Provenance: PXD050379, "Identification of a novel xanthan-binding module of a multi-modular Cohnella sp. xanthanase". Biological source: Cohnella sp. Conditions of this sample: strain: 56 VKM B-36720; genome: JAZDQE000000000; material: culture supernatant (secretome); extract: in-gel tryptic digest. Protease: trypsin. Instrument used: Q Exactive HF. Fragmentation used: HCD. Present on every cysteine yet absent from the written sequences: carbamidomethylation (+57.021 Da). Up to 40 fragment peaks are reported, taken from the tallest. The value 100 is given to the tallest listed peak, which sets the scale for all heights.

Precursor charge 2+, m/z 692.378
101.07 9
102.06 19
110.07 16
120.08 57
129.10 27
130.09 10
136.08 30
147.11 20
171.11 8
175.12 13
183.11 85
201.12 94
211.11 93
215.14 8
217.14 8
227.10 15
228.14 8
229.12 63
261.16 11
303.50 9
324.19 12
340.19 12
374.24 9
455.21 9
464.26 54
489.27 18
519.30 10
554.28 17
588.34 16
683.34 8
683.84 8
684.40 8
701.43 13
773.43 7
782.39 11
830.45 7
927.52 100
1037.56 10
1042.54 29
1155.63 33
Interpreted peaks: 147.11 (y1+ +K), 261.16 (y2+ +N), 374.24 (y3+ +I), 489.27 (y4+ +D), 588.34 (y5+ +V), 701.43 (y6+ +L), 927.52 (y8+ +PE), 464.26 (y8++), 1042.54 (y9+ +D), 1155.63 (y10+ +L), 229.12 (b2+ +(fo)-TV), 554.28 (b5+ +LDP), 129.10 (y1-H2O+), 130.09 (y1-NH3+), 684.40 (y6-NH3+), 211.11 (b2-H2O+), 324.19 (b3-H2O+), 102.06 (a1+), 201.12 (a2+), 227.10 (int PE), 228.14 (int IN), 340.19 (int PEL), 455.21 (int LDPE)
First choice: (fo)-TVLDPELVDINK - likely
Precursor neutral mass: 1382.741 Da